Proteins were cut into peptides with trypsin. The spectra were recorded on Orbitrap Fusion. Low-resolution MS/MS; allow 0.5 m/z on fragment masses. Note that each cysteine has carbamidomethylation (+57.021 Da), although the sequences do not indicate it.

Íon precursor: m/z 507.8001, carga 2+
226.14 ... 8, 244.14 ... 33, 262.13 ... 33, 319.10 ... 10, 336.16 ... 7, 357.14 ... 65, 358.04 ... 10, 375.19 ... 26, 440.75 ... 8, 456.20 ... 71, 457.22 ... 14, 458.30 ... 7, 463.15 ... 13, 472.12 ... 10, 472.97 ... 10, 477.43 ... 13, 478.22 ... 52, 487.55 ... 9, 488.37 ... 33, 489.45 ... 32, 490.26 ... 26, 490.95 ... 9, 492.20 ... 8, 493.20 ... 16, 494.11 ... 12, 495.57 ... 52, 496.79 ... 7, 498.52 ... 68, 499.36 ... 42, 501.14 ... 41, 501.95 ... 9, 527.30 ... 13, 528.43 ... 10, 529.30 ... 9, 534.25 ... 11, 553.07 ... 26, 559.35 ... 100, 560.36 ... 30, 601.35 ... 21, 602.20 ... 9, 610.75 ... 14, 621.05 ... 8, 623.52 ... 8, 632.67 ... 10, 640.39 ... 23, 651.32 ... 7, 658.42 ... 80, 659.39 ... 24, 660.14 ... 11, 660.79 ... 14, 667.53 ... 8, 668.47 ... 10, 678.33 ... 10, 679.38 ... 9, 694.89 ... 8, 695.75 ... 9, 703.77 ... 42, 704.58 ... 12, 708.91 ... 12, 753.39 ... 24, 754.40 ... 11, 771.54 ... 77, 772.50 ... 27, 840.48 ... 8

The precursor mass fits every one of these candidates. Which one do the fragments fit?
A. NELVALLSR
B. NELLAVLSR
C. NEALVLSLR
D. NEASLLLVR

Choice A (NELVALLSR).

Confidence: 99%
Peaks accounted for: 262.13 is y2 | 375.19 is y3 | 488.37 is y4 | 559.35 is y5 | 658.42 is y6 | 771.54 is y7 | 244.14 is b2 | 357.14 is b3 | 456.20 is b4 | 527.30 is b5 | 640.39 is b6 | 753.39 is b7 | 840.48 is b8 | 226.14 is b2-H2O | 623.52 is b6-NH3 | 498.52 is prec-H2O++ | 358.04 is b3 M+1 | 457.22 is b4 M+1 | 560.36 is y5 M+1 | 659.39 is y6 M+1 | 754.40 is b7 M+1 | 772.50 is y7 M+1